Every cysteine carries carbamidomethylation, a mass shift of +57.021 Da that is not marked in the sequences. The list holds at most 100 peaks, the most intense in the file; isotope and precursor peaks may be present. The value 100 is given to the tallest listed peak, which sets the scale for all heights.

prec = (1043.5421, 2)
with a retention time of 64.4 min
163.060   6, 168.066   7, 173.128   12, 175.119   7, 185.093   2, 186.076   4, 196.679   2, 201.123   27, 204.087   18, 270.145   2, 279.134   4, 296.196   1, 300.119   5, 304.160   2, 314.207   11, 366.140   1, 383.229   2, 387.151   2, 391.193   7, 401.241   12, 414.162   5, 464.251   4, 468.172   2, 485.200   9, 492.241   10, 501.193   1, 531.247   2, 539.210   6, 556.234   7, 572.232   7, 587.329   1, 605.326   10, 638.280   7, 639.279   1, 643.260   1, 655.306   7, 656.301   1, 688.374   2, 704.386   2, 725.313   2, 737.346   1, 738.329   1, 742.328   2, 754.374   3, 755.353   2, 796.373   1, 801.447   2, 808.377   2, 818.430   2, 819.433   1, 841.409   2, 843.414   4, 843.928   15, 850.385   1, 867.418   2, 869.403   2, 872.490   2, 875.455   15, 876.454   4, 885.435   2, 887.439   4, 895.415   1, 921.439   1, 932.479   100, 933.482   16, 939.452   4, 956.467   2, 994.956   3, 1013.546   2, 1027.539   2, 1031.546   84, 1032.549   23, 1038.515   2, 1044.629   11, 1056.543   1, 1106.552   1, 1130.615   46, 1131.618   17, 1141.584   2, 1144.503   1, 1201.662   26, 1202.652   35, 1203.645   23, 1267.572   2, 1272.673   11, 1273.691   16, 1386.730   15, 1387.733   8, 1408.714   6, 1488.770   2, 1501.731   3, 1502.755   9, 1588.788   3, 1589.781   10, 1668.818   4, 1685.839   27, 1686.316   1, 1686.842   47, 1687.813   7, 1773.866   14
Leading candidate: SLLSPSDNAAVVGGNVLTSQ(deam)R
How sure: 0.99
Mass error: -0.3 ppm
Matched intensity: 68%
Cleavages seen: 18 of 20
Source protein: 5-oxoprolinase (SMACR_03136, A0A8S8ZXX1)
Residues: 1104-1124
Ion assignments: 173.128: a2, 175.119: y1, 185.093: internal-SP, 201.123: b2, 296.196: b3-H2O, 300.119: internal-PSD, 304.160: y2, 314.207: b3, 383.229: b4-H2O, 387.151: internal-SPSD, 391.193: y3, 401.241: b4, 414.162: internal-PSDN, 485.200: internal-PSDNA, 492.241: y4, 556.234: internal-PSDNAA, 605.326: y5, 704.386: y6, 796.373: b8-H2O, 818.430: y7, 819.433: y7 M+1, 867.418: b9-H2O, 875.455: y8, 876.454: y8 M+1, 885.435: b9, 932.479: y9, 933.482: y9 M+1, 939.452: b10-NH3, 956.467: b10, 1013.546: y10-H2O, 1031.546: y10, 1032.549: y10 M+1, 1038.515: b11-NH3, 1130.615: y11, 1131.618: y11 M+1, 1201.662: y12, 1272.673: y13, 1386.730: y14, 1387.733: y14 M+1, 1588.788: y16, 1668.818: y17-NH3, 1685.839: y17, 1686.842: y17 M+1

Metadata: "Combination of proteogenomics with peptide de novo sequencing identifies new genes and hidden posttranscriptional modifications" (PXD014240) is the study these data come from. organism=Sordaria macrospora. Sample conditions: strain: R19027 (wild type); genotype: wild type; genome: PRJNA391581; material: mycelium; time: 7 days; medium: BMM liquid medium; method: trypsin digestion, pH 8. The proteins had been digested by trypsin.